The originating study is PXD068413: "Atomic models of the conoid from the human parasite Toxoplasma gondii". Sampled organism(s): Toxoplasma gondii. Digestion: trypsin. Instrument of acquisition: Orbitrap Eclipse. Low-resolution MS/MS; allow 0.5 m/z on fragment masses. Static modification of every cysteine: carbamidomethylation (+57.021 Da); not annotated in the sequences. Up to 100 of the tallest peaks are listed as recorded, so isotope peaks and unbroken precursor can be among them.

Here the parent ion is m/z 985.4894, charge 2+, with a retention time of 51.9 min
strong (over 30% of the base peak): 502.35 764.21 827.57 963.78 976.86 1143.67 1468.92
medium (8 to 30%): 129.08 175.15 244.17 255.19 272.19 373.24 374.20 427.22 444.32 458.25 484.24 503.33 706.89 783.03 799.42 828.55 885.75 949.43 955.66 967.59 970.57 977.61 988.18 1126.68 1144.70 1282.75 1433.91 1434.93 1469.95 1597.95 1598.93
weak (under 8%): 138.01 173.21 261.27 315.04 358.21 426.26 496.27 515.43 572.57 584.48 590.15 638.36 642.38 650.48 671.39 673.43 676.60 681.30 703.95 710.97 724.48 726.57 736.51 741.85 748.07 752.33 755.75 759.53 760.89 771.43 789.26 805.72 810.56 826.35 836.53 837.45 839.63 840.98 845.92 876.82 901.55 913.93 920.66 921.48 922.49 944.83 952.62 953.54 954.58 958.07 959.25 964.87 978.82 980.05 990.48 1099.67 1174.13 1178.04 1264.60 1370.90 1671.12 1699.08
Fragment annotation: 175.15 is y1; 272.19 is y2; 373.24 is y3; 502.35 is y4; 949.43 is y8; 1143.67 is y10; 572.57 is y10²⁺; 650.48 is y11²⁺; 706.89 is y12²⁺; 885.75 is y15²⁺; 444.32 is b4; 671.39 is b6; 827.57 is b7; 1468.92 is b13; 1597.95 is b14; 1699.08 is b15; 255.19 is y2-NH3; 484.24 is y4-H2O; 1126.68 is y10-NH3; 1282.75 is y11-NH3; 426.26 is b4-H2O; 427.22 is b4-NH3; 810.56 is b7-NH3; 173.21 is a2; 764.21 is y13²⁺ or y6; 799.42 is a7 or b14²⁺; 976.86 is precursor-H2O²⁺; 503.33 is y4 isotope; 828.55 is b7 isotope; 1144.70 is y10 isotope; 1469.95 is b13 isotope; 1598.93 is b14 isotope
Top hit: SINENLRPPANFDETPR (very high, 99%)
Modified residues: none; Chemical formula: C84H132N26O29; Calculated mass: 1968.9654 Da; Error: -0.6 ppm; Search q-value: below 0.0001